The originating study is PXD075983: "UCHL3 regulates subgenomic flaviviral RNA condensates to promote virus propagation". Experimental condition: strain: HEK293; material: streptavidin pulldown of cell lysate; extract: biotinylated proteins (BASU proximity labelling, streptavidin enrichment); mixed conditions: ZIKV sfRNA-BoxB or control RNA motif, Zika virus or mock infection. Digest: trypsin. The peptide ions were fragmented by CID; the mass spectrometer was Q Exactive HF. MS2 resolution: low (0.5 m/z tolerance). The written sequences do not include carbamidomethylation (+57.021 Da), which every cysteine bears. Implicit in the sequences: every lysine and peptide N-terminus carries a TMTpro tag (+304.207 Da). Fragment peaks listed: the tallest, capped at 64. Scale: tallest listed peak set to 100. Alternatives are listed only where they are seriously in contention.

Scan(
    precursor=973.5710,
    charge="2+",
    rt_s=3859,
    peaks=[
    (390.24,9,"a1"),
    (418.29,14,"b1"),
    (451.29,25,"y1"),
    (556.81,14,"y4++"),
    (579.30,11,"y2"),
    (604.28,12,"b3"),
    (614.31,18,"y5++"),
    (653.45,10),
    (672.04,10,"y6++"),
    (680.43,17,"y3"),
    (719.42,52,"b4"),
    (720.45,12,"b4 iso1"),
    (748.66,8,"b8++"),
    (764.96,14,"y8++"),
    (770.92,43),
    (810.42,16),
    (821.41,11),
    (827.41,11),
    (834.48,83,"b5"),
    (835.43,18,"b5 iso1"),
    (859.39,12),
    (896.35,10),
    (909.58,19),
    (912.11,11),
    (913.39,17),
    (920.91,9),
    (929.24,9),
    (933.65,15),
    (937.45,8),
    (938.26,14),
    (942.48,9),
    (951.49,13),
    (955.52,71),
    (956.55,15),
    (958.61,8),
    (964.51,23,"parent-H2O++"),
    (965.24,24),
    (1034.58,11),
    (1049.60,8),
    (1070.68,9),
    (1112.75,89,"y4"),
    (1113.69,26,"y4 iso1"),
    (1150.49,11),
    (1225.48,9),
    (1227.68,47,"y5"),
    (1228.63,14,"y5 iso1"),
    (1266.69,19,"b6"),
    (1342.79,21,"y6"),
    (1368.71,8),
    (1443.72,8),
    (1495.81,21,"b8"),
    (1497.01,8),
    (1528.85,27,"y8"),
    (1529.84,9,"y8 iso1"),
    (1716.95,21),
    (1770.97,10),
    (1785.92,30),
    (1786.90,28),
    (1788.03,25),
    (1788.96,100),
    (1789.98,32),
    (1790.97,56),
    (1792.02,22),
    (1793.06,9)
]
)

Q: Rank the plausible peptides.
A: LGEDDKTQK (prob. 99%)